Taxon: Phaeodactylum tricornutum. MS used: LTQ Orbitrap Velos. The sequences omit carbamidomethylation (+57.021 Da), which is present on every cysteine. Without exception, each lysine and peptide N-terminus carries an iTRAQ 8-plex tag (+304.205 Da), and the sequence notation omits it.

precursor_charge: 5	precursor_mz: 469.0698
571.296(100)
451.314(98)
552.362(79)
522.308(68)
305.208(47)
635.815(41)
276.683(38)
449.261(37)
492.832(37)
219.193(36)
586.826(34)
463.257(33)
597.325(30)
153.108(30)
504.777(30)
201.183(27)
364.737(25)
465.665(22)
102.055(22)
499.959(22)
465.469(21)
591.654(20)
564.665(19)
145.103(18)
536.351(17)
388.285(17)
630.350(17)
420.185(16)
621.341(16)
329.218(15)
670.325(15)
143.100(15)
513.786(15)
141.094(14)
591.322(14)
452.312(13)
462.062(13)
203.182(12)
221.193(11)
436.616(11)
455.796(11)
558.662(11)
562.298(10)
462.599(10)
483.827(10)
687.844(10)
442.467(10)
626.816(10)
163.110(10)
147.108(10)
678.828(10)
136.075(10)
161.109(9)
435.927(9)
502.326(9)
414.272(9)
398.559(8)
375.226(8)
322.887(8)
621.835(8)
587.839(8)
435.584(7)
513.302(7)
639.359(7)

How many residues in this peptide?
Its length is 12 residues.

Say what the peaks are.
102.055: imm. E; 276.683: y2 2+; 305.208: cleaved tag; 329.218: b3-H3PO4 2+; 364.737: b4-H3PO4 2+; 414.272: b5-H3PO4 2+; 451.314: y1; 452.312: y1 isotope; 463.257: b5 2+; 465.469: parent-H2O 5+; 465.665: parent-NH3 5+; 483.827: y3-H2O 2+; 492.832: y3 2+; 504.777: b6-H2O 2+; 513.786: b6 2+; 522.308: b7-H3PO4 2+; 536.351: y4 2+; 552.362: y2; 562.298: b7-H2O 2+; 571.296: b7 2+; 586.826: b8-H3PO4 2+; 597.325: b10 3+; 626.816: b8-H2O 2+; 630.350: b9-H3PO4 2+; 635.815: b8 2+; 670.325: b9-H2O 2+

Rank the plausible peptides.
RLT(ph)AVTDESKTK (very high)

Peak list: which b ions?
b5, b6, b7, b8 and b10.